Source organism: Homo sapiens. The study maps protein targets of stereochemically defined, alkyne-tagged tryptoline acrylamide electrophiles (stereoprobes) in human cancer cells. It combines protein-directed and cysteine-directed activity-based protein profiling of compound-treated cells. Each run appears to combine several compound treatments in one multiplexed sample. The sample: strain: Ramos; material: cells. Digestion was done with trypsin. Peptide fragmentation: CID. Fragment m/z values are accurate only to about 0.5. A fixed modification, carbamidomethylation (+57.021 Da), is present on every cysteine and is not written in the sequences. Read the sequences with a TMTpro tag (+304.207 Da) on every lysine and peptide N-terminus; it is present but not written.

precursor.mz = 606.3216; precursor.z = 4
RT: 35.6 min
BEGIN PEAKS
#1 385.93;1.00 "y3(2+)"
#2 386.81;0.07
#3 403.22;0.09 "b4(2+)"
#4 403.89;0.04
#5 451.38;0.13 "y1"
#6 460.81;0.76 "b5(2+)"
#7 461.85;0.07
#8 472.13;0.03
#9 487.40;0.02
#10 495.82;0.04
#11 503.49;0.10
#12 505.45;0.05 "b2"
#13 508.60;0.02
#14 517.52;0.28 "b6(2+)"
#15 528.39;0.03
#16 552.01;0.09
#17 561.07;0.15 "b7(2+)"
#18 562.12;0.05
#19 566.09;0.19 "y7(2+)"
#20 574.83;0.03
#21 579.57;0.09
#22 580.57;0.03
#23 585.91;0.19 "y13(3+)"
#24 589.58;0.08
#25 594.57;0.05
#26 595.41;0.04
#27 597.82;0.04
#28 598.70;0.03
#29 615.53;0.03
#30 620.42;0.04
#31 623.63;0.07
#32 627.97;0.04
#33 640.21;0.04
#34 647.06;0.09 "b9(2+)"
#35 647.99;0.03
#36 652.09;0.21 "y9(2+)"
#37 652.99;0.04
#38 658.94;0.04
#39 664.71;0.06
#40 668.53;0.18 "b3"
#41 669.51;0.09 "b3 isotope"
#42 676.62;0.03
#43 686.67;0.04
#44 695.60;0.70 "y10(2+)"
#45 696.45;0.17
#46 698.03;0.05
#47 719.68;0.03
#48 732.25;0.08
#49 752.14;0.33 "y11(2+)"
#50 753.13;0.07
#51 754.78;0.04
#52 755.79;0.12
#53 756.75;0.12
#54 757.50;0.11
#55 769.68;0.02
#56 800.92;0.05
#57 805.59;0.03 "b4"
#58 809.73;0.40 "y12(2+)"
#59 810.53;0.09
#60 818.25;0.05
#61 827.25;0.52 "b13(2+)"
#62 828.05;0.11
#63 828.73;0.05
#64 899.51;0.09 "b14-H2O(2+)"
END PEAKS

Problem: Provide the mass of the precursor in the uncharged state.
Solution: M = (m/z − 1.00728) × 4 = 2421.257 Da.

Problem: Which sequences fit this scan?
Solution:
1. SLYHDISGDTSGDYRK | 0.99

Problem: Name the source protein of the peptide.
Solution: Annexin A11 (ANXA11, P50995), residues 480 to 495.

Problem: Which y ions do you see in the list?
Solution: y1, y3, y7, y9, y10, y11, y12 and y13.